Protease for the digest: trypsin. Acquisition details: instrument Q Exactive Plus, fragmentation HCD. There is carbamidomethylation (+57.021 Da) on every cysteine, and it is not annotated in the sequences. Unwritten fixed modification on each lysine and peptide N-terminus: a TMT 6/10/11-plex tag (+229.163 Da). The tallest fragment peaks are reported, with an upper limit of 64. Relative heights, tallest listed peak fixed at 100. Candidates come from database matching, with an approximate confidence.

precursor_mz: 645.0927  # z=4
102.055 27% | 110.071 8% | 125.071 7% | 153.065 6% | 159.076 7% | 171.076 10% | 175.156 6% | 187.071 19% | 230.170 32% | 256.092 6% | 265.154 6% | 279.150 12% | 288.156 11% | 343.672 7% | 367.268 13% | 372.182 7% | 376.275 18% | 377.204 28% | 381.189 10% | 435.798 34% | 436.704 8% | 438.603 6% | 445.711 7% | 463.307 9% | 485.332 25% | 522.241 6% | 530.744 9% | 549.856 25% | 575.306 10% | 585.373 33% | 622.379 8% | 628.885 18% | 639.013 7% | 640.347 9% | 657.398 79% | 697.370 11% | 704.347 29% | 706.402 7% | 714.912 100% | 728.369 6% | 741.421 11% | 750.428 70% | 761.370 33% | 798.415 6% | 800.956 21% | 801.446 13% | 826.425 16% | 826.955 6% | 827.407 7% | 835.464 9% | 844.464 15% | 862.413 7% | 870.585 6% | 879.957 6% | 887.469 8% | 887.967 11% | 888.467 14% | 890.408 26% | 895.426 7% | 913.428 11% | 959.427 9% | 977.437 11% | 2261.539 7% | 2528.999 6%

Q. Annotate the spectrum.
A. y1 +K = 376.275 | y2^2 +K = 367.268 | y3 +H = 870.585 | y3^2 = 435.798 | y4^2 +V = 485.332 | y5^2 +E = 549.856 | y6^2 +A = 585.373 | y7^2 +S = 628.885 | y8^2 +G = 657.398 | y8^3 = 438.603 | y9^2 +D = 714.912 | y10^2 +A = 750.428 | y11^2 +T = 800.956 | y12^2 +S = 844.464 | b1 +M(+15.99) = 377.204 | b3 +PT = 575.306 | b4 +E = 704.347 | b5 +G = 761.370 | b6 +E = 890.408 | b7 +S = 977.437 | y9-NH3^2 = 706.402 | y10-H2O^2 = 741.421 | y12-H2O^2 = 835.464 | b4-CH4SO = 640.347 | b5-CH4SO = 697.370 | b7-H2O = 959.427 | a6 = 862.413 | int. SA = 159.076 | int. EG = 187.071 | imm. E = 102.055 | imm. H = 110.071 | tag ion = 230.170

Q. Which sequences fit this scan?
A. M(+15.99)PTEGESTADGSAEVHKK (confidence 99%)